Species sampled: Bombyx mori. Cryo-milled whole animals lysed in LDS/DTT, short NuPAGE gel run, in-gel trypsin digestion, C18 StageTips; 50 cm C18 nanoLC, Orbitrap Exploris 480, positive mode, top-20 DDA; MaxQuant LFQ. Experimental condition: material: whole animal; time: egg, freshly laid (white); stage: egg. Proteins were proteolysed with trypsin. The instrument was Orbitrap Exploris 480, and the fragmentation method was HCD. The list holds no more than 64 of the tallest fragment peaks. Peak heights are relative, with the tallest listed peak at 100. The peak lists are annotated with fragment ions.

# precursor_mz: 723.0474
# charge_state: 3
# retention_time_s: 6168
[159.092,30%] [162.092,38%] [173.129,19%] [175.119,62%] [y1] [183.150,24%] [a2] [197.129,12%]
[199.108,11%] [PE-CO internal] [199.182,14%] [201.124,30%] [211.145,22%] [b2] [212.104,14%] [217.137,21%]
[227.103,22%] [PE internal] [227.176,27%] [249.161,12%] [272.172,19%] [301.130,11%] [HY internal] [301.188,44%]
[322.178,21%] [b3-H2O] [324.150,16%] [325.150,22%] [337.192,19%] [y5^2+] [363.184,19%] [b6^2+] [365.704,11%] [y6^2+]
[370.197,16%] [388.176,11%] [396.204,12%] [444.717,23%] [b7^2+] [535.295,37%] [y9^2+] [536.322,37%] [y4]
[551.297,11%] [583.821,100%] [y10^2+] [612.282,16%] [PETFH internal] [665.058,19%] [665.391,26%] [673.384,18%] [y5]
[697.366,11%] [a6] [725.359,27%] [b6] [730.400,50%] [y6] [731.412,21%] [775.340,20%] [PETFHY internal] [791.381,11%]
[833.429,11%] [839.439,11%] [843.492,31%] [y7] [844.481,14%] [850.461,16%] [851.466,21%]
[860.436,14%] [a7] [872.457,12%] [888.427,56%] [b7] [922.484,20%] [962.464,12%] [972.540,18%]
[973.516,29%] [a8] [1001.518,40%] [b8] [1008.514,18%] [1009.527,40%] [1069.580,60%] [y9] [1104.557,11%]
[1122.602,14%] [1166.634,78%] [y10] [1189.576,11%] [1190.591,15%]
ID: LPETFHYLPPEIGHFITR
Probability correct: 99%
Mass error: -2.7 ppm
Taxon: Bombyx mori
Measured neutral mass: 2166.120 Da
Residues the ladder does not order: L1-P2, E3-H6, P10-E11, F15-T17